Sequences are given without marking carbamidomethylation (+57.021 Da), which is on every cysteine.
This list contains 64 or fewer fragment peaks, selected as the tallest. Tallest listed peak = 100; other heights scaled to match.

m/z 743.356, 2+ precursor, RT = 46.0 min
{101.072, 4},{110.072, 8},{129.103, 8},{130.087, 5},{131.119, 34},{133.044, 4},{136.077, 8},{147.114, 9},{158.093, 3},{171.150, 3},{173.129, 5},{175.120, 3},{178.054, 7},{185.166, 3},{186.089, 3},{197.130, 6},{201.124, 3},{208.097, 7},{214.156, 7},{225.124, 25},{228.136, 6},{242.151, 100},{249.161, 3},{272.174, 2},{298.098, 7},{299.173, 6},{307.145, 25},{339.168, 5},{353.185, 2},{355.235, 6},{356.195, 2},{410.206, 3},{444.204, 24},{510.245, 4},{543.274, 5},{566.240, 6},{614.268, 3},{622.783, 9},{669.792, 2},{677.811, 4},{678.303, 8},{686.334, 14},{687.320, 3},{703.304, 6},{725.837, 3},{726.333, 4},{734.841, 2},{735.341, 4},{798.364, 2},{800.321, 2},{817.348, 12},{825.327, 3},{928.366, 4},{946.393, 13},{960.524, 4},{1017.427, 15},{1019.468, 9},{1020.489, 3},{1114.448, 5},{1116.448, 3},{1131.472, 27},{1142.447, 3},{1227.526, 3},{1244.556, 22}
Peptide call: LQINAQ[+0.9840]NCVHCK
Probability correct: 0.99
Other candidates: none found
Chemical formula: C60H100N20O20S2
Calculated monoisotopic mass: 1484.6864 Da
Intensity explained: 72%
From protein: Electron transfer flavoprotein-ubiquinone oxidoreductase, mitochondrial (ETFDH, Q16134)
Residues: 579-590
Species: Homo sapiens
Precursor neutral mass: 1484.697 Da
Peaks accounted for:
y1+	147.11
y2+	307.15
y3+	444.20
y4+	543.27
y5+	703.30
y6+	817.35
y7+	946.39
y8+	1017.43
y9+	1131.47
y9++	566.24
y10+	1244.56
y10++	622.78
b2+	242.15
b3+	355.24
y1-H2O+	129.10
y1-NH3+	130.09
y6-NH3+	800.32
y9-NH3+	1114.45
y10-NH3+	1227.53
y10-NH3++	614.27
y11-NH3++	678.30
b2-NH3+	225.12
a2+	214.16
precursor-NH3++	734.84
internal NA-CO	158.09
internal NA	186.09
internal IN	228.14
internal HC	298.10
internal INA	299.17
internal QIN	356.20
Q immonium	101.07
H immonium	110.07
C(cam) immonium	133.04
precursor-NH3++ isotope	735.34

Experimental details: The sample comes from Homo sapiens. Sample conditions: method: Q Exactive, LC-MS/MS. The digest was prepared with trypsin. The fragmentation method was HCD.